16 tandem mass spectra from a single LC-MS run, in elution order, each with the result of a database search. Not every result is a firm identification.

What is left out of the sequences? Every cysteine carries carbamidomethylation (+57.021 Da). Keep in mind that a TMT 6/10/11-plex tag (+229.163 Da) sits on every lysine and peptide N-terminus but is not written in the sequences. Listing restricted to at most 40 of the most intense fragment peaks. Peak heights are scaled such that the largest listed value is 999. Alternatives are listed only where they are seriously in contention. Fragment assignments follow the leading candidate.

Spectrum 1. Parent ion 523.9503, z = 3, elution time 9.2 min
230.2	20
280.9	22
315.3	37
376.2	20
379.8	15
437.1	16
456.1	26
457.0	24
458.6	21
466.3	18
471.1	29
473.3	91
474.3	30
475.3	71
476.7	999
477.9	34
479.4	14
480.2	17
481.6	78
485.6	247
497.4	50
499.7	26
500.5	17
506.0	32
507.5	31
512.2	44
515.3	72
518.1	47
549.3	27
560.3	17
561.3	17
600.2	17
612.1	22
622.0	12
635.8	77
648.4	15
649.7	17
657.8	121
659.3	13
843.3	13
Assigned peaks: 315.3 y4-H3PO4^2+ | 473.3 b2 | 474.3 b2 M+1 | 518.1 parent-H2O^3+
Peptide candidates: {"SRSPSVS[+79.9663]PSK": "70%", "SRSPSVSPS[+79.9663]K": "15%", "SRS[+79.9663]PSVSPSK": "10%"}
The doubt is over which residue is modified.

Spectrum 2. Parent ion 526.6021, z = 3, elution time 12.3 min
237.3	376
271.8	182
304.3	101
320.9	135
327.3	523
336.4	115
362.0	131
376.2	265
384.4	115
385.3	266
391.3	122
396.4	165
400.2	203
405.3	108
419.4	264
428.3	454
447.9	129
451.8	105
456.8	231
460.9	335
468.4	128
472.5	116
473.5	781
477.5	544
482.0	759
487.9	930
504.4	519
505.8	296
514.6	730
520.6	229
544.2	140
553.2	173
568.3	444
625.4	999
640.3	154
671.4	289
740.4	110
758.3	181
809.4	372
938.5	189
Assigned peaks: 237.3 y2^2+ | 271.8 y3-H3PO4^2+ | 304.3 b5-H2O^2+ | 320.9 y3^2+ | 327.3 b1 | 336.4 y4-H3PO4^2+ | 362.0 b6^2+ | 376.2 y1 | 384.4 b2 | 385.3 y4^2+ | 396.4 b7-H2O^2+ | 405.3 b7^2+ | 428.3 y6-H3PO4^2+ or y5^2+ | 456.8 y7-H3PO4^2+ | 460.9 b8-H2O^2+ | 468.4 y6-H2O^2+ | 473.5 y2 | 477.5 y6^2+ | 504.4 b9-H3PO4^2+ | 505.8 y7^2+ | 544.2 b9-H2O^2+ | 553.2 b9^2+ or b10-H3PO4^2+ | 568.3 b4 | 625.4 b5 | 640.3 y3 | 671.4 y4-H3PO4 | 758.3 y5-H3PO4 | 809.4 b7 | 938.5 b8
Peptide candidates: {"PGPSGPSES[+79.9663]PK": "99%"}
Calculated monoisotopic mass: 1576.7904 Da
Precursor error: -3.7 ppm
Share of listed intensity explained: 70%

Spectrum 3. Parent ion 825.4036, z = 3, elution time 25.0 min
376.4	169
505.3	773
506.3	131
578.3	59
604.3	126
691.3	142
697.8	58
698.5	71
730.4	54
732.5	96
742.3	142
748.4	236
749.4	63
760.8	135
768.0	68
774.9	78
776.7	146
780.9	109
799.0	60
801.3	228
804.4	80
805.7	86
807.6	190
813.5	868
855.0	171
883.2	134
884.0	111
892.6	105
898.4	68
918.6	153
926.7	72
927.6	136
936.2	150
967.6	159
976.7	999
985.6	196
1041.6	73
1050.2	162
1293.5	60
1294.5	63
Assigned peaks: 376.4 y1 | 505.3 y2 | 506.3 y2 M+1 | 604.3 y3 | 691.3 y4 or y12^2+ | 697.8 b11^2+ | 730.4 y5-H2O | 732.5 b12-H2O^2+ | 742.3 b5 | 748.4 y5 | 749.4 y5 M+1 | 760.8 b13-H2O^2+ | 774.9 y14-H3PO4^2+ | 801.3 a6 | 804.4 b14-H2O^2+ | 813.5 b14^2+ | 855.0 b15-H2O^2+ | 883.2 b16-H2O^2+ | 892.6 b16^2+ | 898.4 b7-H3PO4 | 926.7 b17-H2O^2+ | 976.7 b18-H2O^2+ | 985.6 b18^2+ | 1050.2 b19^2+ | 1293.5 b10
Peptide candidates: {"PTQSVSS[+79.9663]PEATSGSTGSVEK": "70%", "PTQSVS[+79.9663]SPEATSGSTGSVEK": "10%"}
The doubt is over which residue is modified.

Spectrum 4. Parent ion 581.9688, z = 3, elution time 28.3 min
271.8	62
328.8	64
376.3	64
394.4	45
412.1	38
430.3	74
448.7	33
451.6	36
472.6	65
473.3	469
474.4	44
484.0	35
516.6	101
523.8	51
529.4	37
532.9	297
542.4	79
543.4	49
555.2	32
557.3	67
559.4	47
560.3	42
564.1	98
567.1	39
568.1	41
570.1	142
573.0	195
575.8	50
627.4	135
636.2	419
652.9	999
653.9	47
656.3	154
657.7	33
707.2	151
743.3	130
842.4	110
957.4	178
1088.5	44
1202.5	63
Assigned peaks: 271.8 y3^2+ | 328.8 y4^2+ | 376.3 y1 | 394.4 y5^2+ | 412.1 b2-H2O | 430.3 b2 | 451.6 y6^2+ | 473.3 y2 | 474.4 y2 M+1 | 542.4 y3 | 627.4 b10-H2O^2+ | 636.2 b10^2+ | 656.3 y4 | 657.7 y10^2+ | 743.3 b5 | 842.4 b6 | 957.4 b7 | 1088.5 b8 | 1202.5 b9
Peptide candidates: {"AEPSEVDMNS[-18.0106]PK": "90%"}
Calculated monoisotopic mass: 1742.8915 Da
Precursor error: -4.0 ppm
Share of listed intensity explained: 46%

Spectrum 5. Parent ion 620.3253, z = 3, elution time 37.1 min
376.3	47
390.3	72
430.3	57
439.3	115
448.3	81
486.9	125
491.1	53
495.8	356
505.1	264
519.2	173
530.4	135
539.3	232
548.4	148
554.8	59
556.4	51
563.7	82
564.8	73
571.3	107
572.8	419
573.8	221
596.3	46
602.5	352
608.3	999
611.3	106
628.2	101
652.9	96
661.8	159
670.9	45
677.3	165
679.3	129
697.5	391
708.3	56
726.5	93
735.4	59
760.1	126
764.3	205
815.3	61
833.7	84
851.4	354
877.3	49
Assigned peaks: no ion series assigned
Peptide candidates: no peptide assigned

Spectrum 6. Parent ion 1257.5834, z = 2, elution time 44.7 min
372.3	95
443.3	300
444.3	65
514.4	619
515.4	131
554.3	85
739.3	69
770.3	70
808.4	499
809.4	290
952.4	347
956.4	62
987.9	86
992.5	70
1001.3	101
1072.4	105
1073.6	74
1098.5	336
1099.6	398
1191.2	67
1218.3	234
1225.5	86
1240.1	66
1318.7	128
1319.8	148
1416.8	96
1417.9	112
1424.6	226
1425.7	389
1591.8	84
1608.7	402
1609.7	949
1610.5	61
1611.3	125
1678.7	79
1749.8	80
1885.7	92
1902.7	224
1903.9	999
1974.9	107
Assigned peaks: 372.3 b2 | 443.3 b3 | 444.3 b3 M+1 | 514.4 b4 | 515.4 b4 M+1 | 554.3 y6 | 739.3 b7 | 770.3 y8 | 808.4 b8-H3PO4 | 809.4 b8-H3PO4 M+1 | 952.4 y20^2+ | 956.4 y9 | 987.9 y22-H3PO4^2+ | 992.5 b10-H3PO4 | 1001.3 y21^2+ | 1072.4 b10-H2O or y23^2+ | 1098.5 y11 | 1318.7 b14-H3PO4 | 1416.8 b14 | 1424.6 y15 | 1591.8 y17-NH3 | 1608.7 y17 | 1885.7 y20-H2O | 1903.9 y20
Peptide candidates: {"AAAAPGAS[+79.9663]PSPGGDAAWSEAGPGPR": "80%", "AAAAPGASPS[+79.9663]PGGDAAWSEAGPGPR": "10%"}
The doubt is over which residue is modified.

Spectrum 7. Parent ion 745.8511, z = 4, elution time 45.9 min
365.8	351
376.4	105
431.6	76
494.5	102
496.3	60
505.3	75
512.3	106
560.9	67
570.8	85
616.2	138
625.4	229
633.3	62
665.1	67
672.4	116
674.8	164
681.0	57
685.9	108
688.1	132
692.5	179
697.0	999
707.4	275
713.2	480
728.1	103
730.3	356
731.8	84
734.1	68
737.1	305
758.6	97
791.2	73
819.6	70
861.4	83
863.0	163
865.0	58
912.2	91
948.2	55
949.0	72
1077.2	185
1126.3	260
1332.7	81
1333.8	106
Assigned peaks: 365.8 y4^2+ | 376.4 y1 | 494.5 y6^2+ | 505.3 y2 | 512.3 b3-H3PO4 | 633.3 y3 | 707.4 b4 | 730.3 y4 | 819.6 y10-H3PO4^2+ | 861.4 b6 | 863.0 y11-H3PO4^2+ | 865.0 b13-H3PO4^2+ | 912.2 y11^2+ | 1077.2 b16-H3PO4^2+ | 1126.3 b16^2+
Peptide candidates: {"AQT[+79.9663]PPGPSLSGS[+79.9663]KS[+79.9663]PCPQEK": "40%", "AQT[+79.9663]PPGPSLS[+79.9663]GSKS[+79.9663]PCPQEK": "25%", "AQT[+79.9663]PPGPS[+79.9663]LSGSKS[+79.9663]PCPQEK": "20%"}
The doubt is over which residue is modified.

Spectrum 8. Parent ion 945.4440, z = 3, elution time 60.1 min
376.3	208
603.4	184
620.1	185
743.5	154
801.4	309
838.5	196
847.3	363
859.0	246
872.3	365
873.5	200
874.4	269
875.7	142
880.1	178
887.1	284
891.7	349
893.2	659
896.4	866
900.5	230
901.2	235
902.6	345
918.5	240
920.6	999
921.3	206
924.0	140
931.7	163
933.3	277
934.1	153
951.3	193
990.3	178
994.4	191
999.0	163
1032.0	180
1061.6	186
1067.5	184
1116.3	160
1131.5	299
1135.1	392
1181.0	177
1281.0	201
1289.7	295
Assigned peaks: 376.3 y1 | 603.4 y3 | 801.4 y13^2+ | 838.5 b14-H3PO4^2+ | 859.0 y14^2+ | 874.4 b15-H3PO4^2+ | 951.3 b7 or y16-H3PO4^2+ | 990.3 y7 | 1032.0 b18-H3PO4^2+ | 1061.6 y8 | 1067.5 b19-H3PO4^2+ | 1131.5 b20-H3PO4^2+
Peptide candidates: {"SSSEESDS[+79.9663]DREALAAMNAAQVK": "35%", "SSSEES[+79.9663]DSDREALAAMNAAQVK": "35%", "SSS[+79.9663]EESDSDREALAAMNAAQVK": "10%", "SS[+79.9663]SEESDSDREALAAMNAAQVK": "10%"}
The doubt is over which residue is modified.

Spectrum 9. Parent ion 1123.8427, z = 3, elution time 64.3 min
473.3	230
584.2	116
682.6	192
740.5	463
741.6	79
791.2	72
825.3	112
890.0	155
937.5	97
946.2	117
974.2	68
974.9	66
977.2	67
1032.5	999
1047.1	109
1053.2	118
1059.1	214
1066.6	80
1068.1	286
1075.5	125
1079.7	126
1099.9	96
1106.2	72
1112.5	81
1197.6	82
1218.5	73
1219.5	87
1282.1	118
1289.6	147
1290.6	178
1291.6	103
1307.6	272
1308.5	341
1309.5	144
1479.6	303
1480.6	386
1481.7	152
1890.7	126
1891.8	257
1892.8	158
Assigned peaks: 473.3 y2 | 740.5 y10^2+ | 825.3 y12^2+ | 946.2 b17^2+ | 974.2 y15-H2O^2+ | 977.2 b7 | 1079.7 b20-H3PO4^2+ | 1218.5 b10-H2O | 1289.6 b11-H2O | 1307.6 b11 | 1479.6 y10 | 1890.7 b17
Peptide candidates: {"TLS[+79.9663]PTPASATAPTSQGIPTS[+79.9663]DEEST[+79.9663]PK": "55%", "TLSPT[+79.9663]PASATAPTSQGIPTS[+79.9663]DEEST[+79.9663]PK": "15%", "T[+79.9663]LSPTPASATAPTSQGIPTS[+79.9663]DEEST[+79.9663]PK": "10%"}
The doubt is over which residue is modified.

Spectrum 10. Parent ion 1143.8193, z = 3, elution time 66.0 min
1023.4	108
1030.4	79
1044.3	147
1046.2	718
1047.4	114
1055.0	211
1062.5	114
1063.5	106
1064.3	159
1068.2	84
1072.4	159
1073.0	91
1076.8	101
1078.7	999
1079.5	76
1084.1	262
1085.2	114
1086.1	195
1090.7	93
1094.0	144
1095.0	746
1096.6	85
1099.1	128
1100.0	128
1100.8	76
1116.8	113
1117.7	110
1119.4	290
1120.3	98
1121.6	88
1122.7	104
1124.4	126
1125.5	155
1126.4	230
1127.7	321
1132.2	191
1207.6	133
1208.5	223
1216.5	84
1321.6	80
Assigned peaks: 1023.4 b7 | 1030.4 y6 | 1207.6 b9 | 1321.6 b10
Peptide candidates: {"VEMM[+15.9949]SEAALNGNGDDLNNYDS[+79.9663]DDQEK selected as M+1": "50%"}

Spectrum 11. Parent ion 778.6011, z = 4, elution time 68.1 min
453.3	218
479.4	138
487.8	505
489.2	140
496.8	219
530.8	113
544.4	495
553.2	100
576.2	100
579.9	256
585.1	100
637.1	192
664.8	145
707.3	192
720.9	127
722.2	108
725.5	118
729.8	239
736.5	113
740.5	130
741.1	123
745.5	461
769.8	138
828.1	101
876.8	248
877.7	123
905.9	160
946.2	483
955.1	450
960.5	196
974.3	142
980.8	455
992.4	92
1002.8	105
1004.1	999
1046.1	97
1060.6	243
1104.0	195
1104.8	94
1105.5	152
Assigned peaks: 453.3 y6^2+ or b7^2+ | 489.2 b3 | 576.2 b4 | 579.9 y8^2+ | 585.1 y14^3+ | 664.8 y10^2+ | 707.3 y5-NH3 or y17^3+ | 729.8 y12-H3PO4^2+ or b13-H3PO4^2+ | 828.1 y14-H3PO4^2+ or y13^2+ | 876.8 y14^2+ | 955.1 y16-H3PO4^2+ | 960.5 y15^2+ | 992.4 b8 | 1004.1 y16^2+ | 1060.6 y17^2+ or y8-H3PO4 | 1104.0 y18^2+ or b19^2+ | 1105.5 b9
Peptide candidates: {"AGMSSNQSISS[+79.9663]PVLDAVPRT[+79.9663]PS[+79.9663]RER": "90%", "AGMSSNQSIS[+79.9663]SPVLDAVPRT[+79.9663]PS[+79.9663]RER": "5%"}
The doubt is over which residue is modified.
Calculated monoisotopic mass: 3110.3861 Da
Precursor error: -3.5 ppm
Share of listed intensity explained: 46%

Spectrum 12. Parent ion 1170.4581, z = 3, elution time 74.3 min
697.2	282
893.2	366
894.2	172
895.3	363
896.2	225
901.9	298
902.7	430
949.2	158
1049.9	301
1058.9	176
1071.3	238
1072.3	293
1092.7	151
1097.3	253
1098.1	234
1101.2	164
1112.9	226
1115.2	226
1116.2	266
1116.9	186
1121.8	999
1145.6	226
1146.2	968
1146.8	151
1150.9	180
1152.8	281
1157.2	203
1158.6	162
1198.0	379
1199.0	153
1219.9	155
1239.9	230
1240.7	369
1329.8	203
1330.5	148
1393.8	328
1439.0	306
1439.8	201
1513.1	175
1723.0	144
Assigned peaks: 895.3 y8 | 896.2 y8 M+1 | 1049.9 b19-H2O^2+ | 1058.9 b19^2+ | 1071.3 b9 | 1097.3 y10-H2O | 1115.2 y10 | 1116.2 b20^2+ | 1198.0 b21^2+ | 1219.9 y22^2+ | 1329.8 y24^2+
Peptide candidates: {"GGDGYDGGYGGFDDYGGYNNYGYGNDGFDDR selected as M+1": "20%", "GGDGYDGGYGGFDDYGGYNN[+0.9840]YGYGNDGFDDR": "15%", "GGDGYDGGYGGFDDYGGYN[+0.9840]NYGYGNDGFDDR": "15%"}

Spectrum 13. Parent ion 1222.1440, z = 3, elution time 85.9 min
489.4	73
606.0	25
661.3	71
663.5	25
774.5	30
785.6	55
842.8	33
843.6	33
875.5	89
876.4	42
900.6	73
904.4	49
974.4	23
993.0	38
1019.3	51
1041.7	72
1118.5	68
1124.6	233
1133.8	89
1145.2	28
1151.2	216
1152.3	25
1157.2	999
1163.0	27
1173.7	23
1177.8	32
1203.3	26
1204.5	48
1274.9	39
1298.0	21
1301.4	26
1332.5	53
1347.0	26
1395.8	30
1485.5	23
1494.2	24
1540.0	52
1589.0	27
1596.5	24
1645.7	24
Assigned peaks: 489.4 y2 | 606.0 y9^2+ | 661.3 y4 | 663.5 y10^2+ | 774.5 y5 | 785.6 y12^2+ | 842.8 y13^2+ | 875.5 y6 | 876.4 y6 M+1 | 900.6 y14^2+ | 904.4 b6 | 974.4 y7 | 1019.3 b7 | 1041.7 y16^2+ | 1133.8 y18-H3PO4^2+ | 1301.4 b9 | 1485.5 b11-H3PO4 | 1540.0 b25-H3PO4^2+ | 1596.5 b26-H3PO4^2+
Peptide candidates: {"VTETEDDS[+79.9663]DS[+79.9663]DS[+79.9663]DDDEDDVHVTIGDIK": "95%"}
Calculated monoisotopic mass: 3663.4205 Da
Precursor error: -2.8 ppm
Share of listed intensity explained: 31%

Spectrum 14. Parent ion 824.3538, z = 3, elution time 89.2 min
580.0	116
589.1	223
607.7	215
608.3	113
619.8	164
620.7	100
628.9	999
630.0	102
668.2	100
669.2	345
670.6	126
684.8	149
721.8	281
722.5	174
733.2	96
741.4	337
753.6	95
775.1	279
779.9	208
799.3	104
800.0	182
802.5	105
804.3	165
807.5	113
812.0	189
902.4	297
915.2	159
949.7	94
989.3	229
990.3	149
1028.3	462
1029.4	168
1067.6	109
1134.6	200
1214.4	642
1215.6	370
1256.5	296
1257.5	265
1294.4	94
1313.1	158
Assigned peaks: 580.0 y10^2+ or y11-H3PO4^2+ | 619.8 y11-H2O^2+ | 628.9 y11^2+ | 668.2 y5 | 684.8 b11^2+ | 721.8 y12^2+ | 733.2 y6-H3PO4 | 741.4 b12^2+ | 804.3 y7-H3PO4 | 902.4 y7 or b15^2+ | 915.2 b7 | 989.3 y8 | 990.3 y8 M+1 | 1028.3 b8 | 1029.4 b8 M+1 | 1214.4 b9 | 1215.6 b9 M+1 | 1256.5 y11 | 1257.5 y11 M+1
Peptide candidates: {"SS[+79.9663]ATSGDIWPGLSAYDNS[+79.9663]PR selected as M+1": "25%", "S[+79.9663]SATSGDIWPGLSAYDNS[+79.9663]PR selected as M+1": "25%", "SSATS[+79.9663]GDIWPGLSAYDNS[+79.9663]PR selected as M+1": "20%", "SSAT[+79.9663]SGDIWPGLSAYDNS[+79.9663]PR selected as M+1": "15%"}
The doubt is over which residue is modified.

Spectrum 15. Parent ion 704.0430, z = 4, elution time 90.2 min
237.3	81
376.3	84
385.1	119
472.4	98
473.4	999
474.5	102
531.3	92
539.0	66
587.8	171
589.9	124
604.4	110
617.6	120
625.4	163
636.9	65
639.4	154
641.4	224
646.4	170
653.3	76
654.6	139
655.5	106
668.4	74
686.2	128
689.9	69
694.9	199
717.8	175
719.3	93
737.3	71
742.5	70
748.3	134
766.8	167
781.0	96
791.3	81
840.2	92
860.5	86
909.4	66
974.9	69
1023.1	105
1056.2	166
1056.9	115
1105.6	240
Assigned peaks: 237.3 y2^2+ | 376.3 y1 | 473.4 y2 | 474.5 y2 M+1 | 604.4 y3 | 636.9 b8^2+ | 641.4 y9^2+ | 653.3 b9-H3PO4^2+ | 717.8 b10-H3PO4^2+ | 719.3 y4 | 766.8 b10^2+ | 791.3 b11-H3PO4^2+ | 840.2 b11^2+ | 1105.6 b16^2+
Peptide candidates: {"S[+79.9663]VAS[+79.9663]NQS[+79.9663]EMEFSSLQDMPK": "70%"}

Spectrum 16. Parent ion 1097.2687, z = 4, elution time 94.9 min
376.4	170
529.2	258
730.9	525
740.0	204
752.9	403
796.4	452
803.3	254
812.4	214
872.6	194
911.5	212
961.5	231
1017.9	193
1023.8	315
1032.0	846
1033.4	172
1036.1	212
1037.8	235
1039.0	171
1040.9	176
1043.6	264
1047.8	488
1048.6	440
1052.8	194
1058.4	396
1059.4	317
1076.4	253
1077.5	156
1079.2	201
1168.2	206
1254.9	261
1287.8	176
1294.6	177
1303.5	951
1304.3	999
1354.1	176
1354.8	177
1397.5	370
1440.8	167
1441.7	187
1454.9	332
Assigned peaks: 376.4 y1 | 529.2 b3-H3PO4 | 740.0 b12^2+ | 752.9 y12^2+ | 796.4 b13^2+ | 803.3 b5-H2O or y13^2+ | 812.4 y5 | 911.5 y15^2+ | 961.5 y6-H2O | 1032.0 y17^2+ | 1033.4 b18^2+ | 1047.8 y18-H3PO4^2+ | 1076.4 b8-H2O | 1077.5 b8-H2O M+1 | 1254.9 y22-H3PO4^2+ or y21^2+ | 1294.6 y22-H2O^2+ | 1303.5 y22^2+ | 1354.1 y23^2+ | 1397.5 y24^2+ | 1440.8 b26-H3PO4^2+
Peptide candidates: {"TDT[+79.9663]PPSSVPTSVISTPSTEEIQSETPGDAQGS[+79.9663]PPELK selected as M+1": "60%", "T[+79.9663]DTPPSSVPTSVISTPSTEEIQSETPGDAQGS[+79.9663]PPELK selected as M+1": "10%", "TDTPPS[+79.9663]SVPTSVISTPSTEEIQSETPGDAQGS[+79.9663]PPELK selected as M+1": "10%"}
The doubt is over which residue is modified.

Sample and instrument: Sample origin: Homo sapiens. Experimental condition: strain: HEK293T; material: cells; extract: phosphopeptide enrichment (Fe-NTA); fraction: 4. Peptides were produced with trypsin as the protease. Data were collected with CID fragmentation on Orbitrap Fusion Lumos. Fragment m/z values are accurate only to about 0.5.